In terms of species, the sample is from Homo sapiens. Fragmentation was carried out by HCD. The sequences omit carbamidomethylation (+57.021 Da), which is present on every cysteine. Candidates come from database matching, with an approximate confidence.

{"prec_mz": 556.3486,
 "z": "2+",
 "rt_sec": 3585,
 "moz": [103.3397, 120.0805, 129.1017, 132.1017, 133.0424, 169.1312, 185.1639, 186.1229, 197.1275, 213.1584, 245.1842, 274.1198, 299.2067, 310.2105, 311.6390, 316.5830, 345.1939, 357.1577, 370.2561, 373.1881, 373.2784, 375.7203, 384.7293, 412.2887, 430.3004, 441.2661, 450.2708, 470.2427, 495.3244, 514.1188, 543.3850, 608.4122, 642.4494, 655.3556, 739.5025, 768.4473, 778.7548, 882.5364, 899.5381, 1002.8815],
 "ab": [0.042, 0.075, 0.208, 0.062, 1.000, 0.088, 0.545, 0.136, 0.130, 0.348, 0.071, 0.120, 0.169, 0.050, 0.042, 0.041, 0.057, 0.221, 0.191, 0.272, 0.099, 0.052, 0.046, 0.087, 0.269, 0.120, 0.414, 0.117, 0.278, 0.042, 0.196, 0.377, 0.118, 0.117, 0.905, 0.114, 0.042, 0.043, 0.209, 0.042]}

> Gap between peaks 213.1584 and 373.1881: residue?
The distance between the peaks is 160.0297, which fits the residue mass of cysteine (C) with carbamidomethylation, 160.0306.

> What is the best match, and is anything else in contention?
* VLCPVIGKLL (99%)

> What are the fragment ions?
132.10 [y1 +L]; 245.18 [y2 +L]; 373.28 [y3 +K]; 430.30 [y4 +G]; 543.39 [y5 +I]; 642.45 [y6 +V]; 739.50 [y7 +P]; 370.26 [y7++]; 899.54 [y8 +C]; 450.27 [y8++]; 213.16 [b2 +VL]; 373.19 [b3 +C]; 470.24 [b4 +P]; 412.29 [y4-H2O]; 185.16 [a2]; 345.19 [a3]; 169.13 [internal PV-CO]; 186.12 [internal GK]; 197.13 [internal PV]; 274.12 [internal LC]; 299.21 [internal IGK]; 310.21 [internal PVI]; 357.16 [internal CPV]; 495.32 [internal PVIGK]; 608.41 [internal PVIGKL]; 133.04 [imm. C(cam)]

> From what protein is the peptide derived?
Probable bifunctional dTTP/UTP pyrophosphatase/methyltransferase protein (ASMTL, O95671), residues 2 to 11.

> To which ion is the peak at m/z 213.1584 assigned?
The peak at m/z 213.1584 is the ion b2, which here means the first 2 residues (VL), charge 1+.